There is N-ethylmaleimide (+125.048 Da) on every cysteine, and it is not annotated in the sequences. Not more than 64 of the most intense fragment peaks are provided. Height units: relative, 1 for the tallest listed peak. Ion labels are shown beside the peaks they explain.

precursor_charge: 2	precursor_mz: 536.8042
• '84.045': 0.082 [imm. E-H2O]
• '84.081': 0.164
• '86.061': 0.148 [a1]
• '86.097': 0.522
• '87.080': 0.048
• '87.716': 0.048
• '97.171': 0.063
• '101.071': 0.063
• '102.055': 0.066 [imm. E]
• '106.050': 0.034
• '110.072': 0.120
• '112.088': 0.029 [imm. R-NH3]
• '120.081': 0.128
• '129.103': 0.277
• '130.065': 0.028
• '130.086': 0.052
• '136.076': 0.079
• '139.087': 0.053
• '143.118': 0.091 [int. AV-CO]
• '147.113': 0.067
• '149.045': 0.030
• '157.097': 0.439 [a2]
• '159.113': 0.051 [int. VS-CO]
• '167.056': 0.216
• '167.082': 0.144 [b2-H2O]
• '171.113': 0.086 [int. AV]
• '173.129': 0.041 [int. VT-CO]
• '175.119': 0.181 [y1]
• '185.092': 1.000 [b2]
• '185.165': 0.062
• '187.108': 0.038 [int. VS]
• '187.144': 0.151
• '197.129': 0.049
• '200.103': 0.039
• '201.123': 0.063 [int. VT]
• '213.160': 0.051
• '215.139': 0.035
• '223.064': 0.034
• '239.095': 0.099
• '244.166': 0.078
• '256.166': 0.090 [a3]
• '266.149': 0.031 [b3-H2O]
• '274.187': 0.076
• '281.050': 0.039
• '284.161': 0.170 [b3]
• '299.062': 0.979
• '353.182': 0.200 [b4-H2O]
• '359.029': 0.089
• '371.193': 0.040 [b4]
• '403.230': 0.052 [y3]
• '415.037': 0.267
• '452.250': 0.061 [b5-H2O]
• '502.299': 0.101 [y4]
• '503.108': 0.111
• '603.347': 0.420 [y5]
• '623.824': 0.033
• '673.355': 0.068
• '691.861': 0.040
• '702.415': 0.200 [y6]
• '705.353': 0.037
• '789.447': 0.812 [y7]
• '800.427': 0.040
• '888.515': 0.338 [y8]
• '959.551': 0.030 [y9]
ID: [Acetyl]-AAVSVTVVER
How sure: moderate, 80%
Also possible: something else (very weak, 20%)
Precursor neutral mass: 1071.594 Da

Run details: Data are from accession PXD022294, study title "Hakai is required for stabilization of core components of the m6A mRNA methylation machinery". The sample was obtained from Drosophila melanogaster. The study asks how the E3 ubiquitin ligase Hakai contributes to the m6A mRNA methyltransferase complex in Drosophila S2R+ cells. Proteome analyses compared Hakai-depleted cells with lacZ dsRNA control cells using SILAC forward and reverse label swaps, and label-free proteomes were acquired for control knockdowns. Sample details: strain: S2R+; material: cells; genotype: control knockdown (lacZ dsRNA). The protease used was trypsin. MS instrument: Q Exactive Plus | fragmentation: HCD.